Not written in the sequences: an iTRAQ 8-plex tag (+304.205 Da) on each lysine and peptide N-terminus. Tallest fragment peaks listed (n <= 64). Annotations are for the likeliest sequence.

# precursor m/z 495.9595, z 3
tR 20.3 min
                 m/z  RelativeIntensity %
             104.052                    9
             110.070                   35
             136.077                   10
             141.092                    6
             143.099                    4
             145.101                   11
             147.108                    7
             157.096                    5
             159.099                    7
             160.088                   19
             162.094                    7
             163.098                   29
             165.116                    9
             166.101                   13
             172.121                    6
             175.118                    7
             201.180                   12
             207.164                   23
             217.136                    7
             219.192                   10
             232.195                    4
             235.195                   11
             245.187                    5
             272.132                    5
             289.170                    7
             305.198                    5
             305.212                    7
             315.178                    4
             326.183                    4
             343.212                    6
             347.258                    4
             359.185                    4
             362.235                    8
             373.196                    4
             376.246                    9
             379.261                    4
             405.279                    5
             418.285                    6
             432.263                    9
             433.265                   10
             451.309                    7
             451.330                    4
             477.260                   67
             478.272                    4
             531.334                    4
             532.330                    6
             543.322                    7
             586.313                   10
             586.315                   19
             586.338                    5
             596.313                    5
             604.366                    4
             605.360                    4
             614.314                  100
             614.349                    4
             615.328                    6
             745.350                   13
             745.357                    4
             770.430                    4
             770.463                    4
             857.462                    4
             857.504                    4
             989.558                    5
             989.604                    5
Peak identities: 175.118 is y1, 305.212 is tag ion, 326.183 is y3-NH3, 343.212 is y3, 376.246 is b1, 405.279 is a2, 433.265 is b2, 532.330 is b3, 543.322 is y5, 770.463 is y8, 857.462 is y9
Best hit: AGVPSGGISIPAR - fairly confident
PTMs: only the fixed ones | Chemical formula: C58[13C]7H112N19[15N]O19 | Monoisotopic mass: 1484.8618 Da | Error: -3.4 ppm | Matched intensity: 11% | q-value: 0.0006 | From protein: Peptidase M42 (TEU_11085, A0A097QWK7) | Protein positions: 303-315 | Taxon: Thermococcus eurythermalis

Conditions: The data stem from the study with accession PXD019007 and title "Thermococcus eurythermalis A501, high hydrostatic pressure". Sample source (organism): Thermococcus eurythermalis. Experimental condition: strain: A501; material: cells; medium: Thermococcales rich medium; genome: CP008887-CP008888. The proteins were cleaved with trypsin. The data come from TripleTOF 5600.